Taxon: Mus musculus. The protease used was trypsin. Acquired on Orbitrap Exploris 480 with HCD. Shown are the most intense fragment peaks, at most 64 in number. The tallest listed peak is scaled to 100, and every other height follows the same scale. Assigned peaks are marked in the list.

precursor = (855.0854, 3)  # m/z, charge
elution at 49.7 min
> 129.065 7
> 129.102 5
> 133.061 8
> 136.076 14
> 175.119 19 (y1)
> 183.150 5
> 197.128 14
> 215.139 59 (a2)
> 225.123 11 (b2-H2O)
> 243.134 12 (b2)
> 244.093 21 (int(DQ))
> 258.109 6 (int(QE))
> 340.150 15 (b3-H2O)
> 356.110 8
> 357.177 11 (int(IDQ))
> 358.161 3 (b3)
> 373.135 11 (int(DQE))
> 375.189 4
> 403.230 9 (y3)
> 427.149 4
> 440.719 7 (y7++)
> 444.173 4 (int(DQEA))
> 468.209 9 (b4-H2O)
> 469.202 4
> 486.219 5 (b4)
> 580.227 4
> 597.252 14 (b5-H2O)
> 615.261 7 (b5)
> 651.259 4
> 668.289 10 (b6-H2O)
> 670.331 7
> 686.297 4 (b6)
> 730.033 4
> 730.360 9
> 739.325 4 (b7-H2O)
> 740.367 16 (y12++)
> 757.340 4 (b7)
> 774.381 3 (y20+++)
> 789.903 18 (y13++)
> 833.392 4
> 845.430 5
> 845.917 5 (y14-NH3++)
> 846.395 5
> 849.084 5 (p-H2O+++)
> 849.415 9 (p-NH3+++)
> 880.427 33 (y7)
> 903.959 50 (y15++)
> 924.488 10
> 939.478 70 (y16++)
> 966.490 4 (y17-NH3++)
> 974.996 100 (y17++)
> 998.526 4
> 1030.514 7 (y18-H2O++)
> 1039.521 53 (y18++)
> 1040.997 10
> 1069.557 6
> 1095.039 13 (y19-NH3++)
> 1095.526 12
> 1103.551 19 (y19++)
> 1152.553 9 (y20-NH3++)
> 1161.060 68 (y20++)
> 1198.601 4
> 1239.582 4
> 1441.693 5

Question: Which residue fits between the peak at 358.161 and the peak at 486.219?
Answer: Gap 128.058: glutamine (Q), residue mass 128.059.

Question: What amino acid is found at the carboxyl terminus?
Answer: Arginine, R.

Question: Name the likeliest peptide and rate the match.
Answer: EIDQEAAVEVSQLRDPQHDLDR
Reliability: confident, 99%
Close rivals: none found